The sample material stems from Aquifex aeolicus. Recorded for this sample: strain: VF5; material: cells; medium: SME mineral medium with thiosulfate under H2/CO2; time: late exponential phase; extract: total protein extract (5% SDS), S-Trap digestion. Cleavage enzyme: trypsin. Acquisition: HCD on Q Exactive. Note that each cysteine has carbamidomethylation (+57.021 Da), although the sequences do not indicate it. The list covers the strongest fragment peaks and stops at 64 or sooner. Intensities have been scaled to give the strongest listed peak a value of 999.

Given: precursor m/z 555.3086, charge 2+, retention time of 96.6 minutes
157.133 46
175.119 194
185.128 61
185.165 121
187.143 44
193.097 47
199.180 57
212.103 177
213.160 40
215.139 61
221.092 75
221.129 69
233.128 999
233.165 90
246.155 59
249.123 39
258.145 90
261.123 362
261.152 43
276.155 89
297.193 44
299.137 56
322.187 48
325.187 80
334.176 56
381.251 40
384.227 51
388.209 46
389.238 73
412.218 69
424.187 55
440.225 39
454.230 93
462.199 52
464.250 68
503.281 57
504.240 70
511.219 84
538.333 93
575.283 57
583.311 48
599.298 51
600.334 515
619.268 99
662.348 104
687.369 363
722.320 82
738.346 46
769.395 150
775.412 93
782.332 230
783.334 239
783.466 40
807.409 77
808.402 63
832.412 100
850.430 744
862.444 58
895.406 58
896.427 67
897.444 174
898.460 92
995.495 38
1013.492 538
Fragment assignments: y1 at 175.119 | a2 at 185.165 | b2 at 213.160 | y2 at 322.187 | y4 at 599.298 | y6 at 769.395 | y7 at 897.444
Possible peptides:
1. VLQGINYFR (prob. 90%)
Elemental formula: C52H80N14O13; Monoisotopic mass: 1108.6029 Da; Intensity explained: 10%; Backbone bonds with an ion: 5 of 8; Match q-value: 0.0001; Protein: Probable protein adenylyltransferase aq_aa38 (aq_aa38, O66426); Location: 48-56; Species: Aquifex aeolicus; Measured neutral mass: 1108.603 Da